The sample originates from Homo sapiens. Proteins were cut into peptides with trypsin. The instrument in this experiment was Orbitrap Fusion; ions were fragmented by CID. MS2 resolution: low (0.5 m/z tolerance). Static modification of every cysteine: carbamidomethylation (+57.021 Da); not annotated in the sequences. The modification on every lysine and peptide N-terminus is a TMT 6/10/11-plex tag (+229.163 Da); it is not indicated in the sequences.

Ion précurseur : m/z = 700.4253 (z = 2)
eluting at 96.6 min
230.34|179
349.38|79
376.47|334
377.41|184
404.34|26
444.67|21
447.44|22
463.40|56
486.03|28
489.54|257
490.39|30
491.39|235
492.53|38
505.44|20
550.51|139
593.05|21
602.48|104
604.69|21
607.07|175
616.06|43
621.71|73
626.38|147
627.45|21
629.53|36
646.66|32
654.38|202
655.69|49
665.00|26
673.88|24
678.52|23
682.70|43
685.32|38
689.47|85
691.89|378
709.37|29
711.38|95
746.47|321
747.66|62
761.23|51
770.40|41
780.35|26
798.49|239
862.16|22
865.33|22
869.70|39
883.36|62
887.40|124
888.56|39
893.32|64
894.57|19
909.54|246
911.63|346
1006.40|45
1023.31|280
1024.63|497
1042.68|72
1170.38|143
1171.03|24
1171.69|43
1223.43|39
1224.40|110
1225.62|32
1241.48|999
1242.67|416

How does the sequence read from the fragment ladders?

The precursor's neutral mass is 1398.836 Da, given m/z 700.4253 and charge 2+.

The y series goes from the C-terminus, and its starting value is water plus a proton (19.018):
y1 376.47: +357.45 = K(+229.16)
y2 489.54: +113.07 = L/I
y3 602.48: +112.94 = L/I
y4 689.47: +86.99 = S
y5 746.47: +57.00 = G
y6 909.54: +163.07 = Y
Between the last y ion and the whole peptide (MH+): 490.30 = tentatively C(+57.02) + T, or F + N, or M(+15.99) + N, after taking off the terminal +229.16, order unknown

The b ions, taken from the N-terminus, build up from a proton (1.007):
b2 491.39: +490.38 = tentatively C(+57.02) + T, or F + N, or M(+15.99) + N, after taking off the terminal +229.16, order unknown
b3 654.38: +162.99 = Y
b4 711.38: +57.00 = G
b5 798.49: +87.11 = S
b6 911.63: +113.14 = L/I
b7 1024.63: +113.00 = L/I
Remainder from the last b ion to MH+ minus water: 357.20 = K(+229.16)

Sequence with mass gaps: {490.38}YGSLLK. I and L are not distinguished.

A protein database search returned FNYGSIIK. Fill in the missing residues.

490.38: (tmt)-FN, 490.274 by calculation
Total: 1398.828 Da calculated, 1398.836 Da from the precursor.

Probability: 90%
Marked peaks: y1 +K at 376.47 | y2 +I at 489.54 | y3 +I at 602.48 | y4 +S at 689.47 | y5 +G at 746.47 | y6 +Y at 909.54 | b2 +FN at 491.39 | b3 +Y at 654.38 | b4 +G at 711.38 | b5 +S at 798.49 | b6 +I at 911.63 | b7 +I at 1024.63 | b5-H2O at 780.35 | b6-NH3 at 894.57 | a1 at 349.38 | a2 at 463.40 | a3 at 626.38 | p-H2O^2 at 691.89 | y2 isotope at 490.39 | b2 isotope at 492.53 | y5 isotope at 747.66